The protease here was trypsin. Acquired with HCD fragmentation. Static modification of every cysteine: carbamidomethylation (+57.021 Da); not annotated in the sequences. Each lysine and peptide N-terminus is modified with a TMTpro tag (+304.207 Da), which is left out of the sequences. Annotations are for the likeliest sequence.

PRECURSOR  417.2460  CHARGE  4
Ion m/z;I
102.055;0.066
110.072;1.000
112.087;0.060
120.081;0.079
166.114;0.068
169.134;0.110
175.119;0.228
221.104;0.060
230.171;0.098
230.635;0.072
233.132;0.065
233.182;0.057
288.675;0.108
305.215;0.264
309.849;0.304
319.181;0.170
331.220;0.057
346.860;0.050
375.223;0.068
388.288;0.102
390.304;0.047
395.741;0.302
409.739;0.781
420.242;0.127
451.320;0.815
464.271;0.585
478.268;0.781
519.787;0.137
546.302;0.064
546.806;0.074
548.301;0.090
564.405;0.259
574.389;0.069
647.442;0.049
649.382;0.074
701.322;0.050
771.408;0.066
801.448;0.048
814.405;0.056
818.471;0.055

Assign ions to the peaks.
ion	m/z
y1	451.32
y2	564.41
b1	420.24
b2(2+)	288.68
b4	818.47
b4(2+)	409.74
b5(2+)	478.27
b5(3+)	319.18
y3-64	647.44
b4-17	801.45
imm(E)	102.06
imm(H)	110.07
imm(R-17)	112.09
cleaved tag	305.22

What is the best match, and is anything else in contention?
DRLEHM(ox)LK
Confidence: near certain, 99%

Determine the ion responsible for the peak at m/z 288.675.
The peak at m/z 288.675 is the ion b2(2+), which here means the first 2 residues (DR), charge 2+.

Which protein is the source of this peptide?
Asparaginyl-tRNA synthetase (NARS2, Q96I59, Homo sapiens), residues 308 to 315.

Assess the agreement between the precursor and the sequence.
Calc. m/z 417.2455, error +1.2 ppm.

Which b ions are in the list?
b1, b2, b4 and b5.